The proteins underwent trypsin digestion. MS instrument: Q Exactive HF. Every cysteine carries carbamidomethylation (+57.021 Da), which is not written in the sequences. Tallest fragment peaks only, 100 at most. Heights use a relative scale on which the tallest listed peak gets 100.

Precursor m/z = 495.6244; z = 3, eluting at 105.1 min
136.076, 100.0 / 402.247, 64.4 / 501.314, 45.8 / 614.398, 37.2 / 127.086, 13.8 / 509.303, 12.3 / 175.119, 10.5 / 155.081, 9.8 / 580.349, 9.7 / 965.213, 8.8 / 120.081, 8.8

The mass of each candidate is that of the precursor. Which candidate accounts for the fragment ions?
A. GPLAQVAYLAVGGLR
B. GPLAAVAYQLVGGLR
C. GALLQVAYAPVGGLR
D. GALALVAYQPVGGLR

(B)

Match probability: 99%
Explained peaks: {"175.119": "y1", "402.247": "y4", "501.314": "y5", "614.398": "y6", "155.081": "b2", "509.303": "b6", "580.349": "b7", "127.086": "a2", "136.076": "imm. Y"}